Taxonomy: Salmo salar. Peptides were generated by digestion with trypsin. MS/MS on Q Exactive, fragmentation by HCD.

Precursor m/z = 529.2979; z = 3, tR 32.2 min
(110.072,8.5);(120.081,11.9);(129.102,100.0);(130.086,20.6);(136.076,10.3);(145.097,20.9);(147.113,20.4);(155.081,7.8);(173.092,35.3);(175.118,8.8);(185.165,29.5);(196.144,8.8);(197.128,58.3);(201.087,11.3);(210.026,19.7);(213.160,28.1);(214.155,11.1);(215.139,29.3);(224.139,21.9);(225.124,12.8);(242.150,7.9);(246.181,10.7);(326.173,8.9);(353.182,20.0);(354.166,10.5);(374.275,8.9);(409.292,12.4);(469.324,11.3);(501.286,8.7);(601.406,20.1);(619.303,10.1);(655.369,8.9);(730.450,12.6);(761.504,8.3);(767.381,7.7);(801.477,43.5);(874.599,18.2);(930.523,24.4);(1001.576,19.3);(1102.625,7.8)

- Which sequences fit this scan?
  QLEITAEAENLKVK - 99%

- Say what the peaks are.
  y1+ +K (147.11) | y2+ +V (246.18) | y3+ +K (374.28) | y5+ +NL (601.41) | y6+ +E (730.45) | y7+ +A (801.48) | y8+ +E (930.52) | y9+ +A (1001.58) | y9++ (501.29) | y10+ +T (1102.63) | b2+ +QL (242.15) | y1-H2O+ (129.10) | y1-NH3+ (130.09) | b2-H2O+ (224.14) | b2-NH3+ (225.12) | b3-H2O+ (353.18) | b3-NH3+ (354.17) | b7-H2O+ (767.38) | a2+ (214.16)

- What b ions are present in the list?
  b2.